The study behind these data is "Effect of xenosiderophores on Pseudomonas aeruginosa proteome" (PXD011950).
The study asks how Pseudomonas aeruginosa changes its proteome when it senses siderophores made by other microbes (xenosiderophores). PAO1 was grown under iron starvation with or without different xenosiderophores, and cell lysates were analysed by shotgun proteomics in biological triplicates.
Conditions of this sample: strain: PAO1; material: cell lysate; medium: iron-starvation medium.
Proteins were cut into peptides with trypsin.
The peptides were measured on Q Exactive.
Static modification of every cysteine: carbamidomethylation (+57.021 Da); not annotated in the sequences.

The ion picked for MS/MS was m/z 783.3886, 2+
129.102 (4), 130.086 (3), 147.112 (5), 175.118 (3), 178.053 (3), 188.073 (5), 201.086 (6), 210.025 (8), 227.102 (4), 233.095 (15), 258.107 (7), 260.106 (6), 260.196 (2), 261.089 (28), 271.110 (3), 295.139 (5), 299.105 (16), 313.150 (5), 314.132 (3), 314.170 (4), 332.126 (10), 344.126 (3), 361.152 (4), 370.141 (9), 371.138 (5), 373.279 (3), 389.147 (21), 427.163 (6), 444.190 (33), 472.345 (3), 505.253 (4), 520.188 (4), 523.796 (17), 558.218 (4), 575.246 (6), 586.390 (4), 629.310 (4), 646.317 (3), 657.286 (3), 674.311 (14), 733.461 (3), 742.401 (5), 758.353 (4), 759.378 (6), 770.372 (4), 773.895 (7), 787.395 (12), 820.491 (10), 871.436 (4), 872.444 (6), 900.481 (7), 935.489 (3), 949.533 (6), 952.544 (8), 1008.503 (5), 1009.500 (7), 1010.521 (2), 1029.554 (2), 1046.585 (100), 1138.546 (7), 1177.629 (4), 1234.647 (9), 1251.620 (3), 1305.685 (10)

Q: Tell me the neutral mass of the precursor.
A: 1564.763 Da; that is (m/z − 1.00728) times 2.

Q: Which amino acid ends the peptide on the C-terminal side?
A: Lysine, i.e. K.

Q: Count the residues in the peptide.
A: 14 residues.

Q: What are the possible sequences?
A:
#1 MEAGMPESFNVLIK 99%

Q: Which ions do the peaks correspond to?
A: 129.102 is y1-H2O | 130.086 is y1-NH3 | 147.112 is y1 | 227.102 is int. PE | 233.095 is a2 | 258.107 is int. EAG | 260.106 is int. AGM | 260.196 is y2 | 261.089 is b2 | 314.132 is int. PES | 332.126 is b3 | 361.152 is a4 | 371.138 is b4-H2O | 373.279 is y3 | 389.147 is b4 | 472.345 is y4 | 520.188 is b5 | 523.796 is y9++ | 575.246 is int. PESFN | 586.390 is y5 | 674.311 is int. PESFNV | 733.461 is y6 | 820.491 is y7 | 949.533 is y8 | 1029.554 is y9-NH3 | 1046.585 is y9 | 1177.629 is y10 | 1234.647 is y11 | 1305.685 is y12
Probably co-isolated: EALLEHLEGGPGWR, charge 2, m/z 782.40; its peaks: 175.118 is y1 | 201.086 is b2 | 314.170 is b3 | 629.310 is y6 | 758.353 is y7 | 871.436 is y8 | 1008.503 is y9